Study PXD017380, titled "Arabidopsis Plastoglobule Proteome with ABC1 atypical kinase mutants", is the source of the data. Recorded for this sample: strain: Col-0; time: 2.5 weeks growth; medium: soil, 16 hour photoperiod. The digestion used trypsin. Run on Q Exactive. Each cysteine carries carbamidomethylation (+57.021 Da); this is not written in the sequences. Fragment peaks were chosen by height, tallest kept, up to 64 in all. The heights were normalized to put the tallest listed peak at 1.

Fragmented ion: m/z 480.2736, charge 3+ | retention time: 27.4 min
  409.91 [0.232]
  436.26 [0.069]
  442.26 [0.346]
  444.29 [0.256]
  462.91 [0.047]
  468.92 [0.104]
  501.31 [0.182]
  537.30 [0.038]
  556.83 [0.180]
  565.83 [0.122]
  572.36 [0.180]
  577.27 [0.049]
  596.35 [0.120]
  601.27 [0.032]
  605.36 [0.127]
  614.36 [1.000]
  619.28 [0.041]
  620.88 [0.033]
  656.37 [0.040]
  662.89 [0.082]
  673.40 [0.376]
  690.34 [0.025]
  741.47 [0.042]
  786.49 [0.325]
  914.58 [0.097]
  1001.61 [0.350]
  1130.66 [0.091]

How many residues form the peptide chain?
Peptide length = 13 residues.

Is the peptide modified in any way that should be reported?
None.

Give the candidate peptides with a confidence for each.
NPPESKLTQLGVR
Estimated probability: 99%

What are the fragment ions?
409.91 y11+++, 442.26 y12+++, 444.29 y4, 501.31 y9++, 556.83 y10-H2O++, 565.83 y10++, 572.36 y5, 605.36 y11-H2O++, 614.36 y11++, 656.37 y6-NH3, 662.89 y12++, 673.40 y6, 786.49 y7, 914.58 y8, 1001.61 y9, 1130.66 y10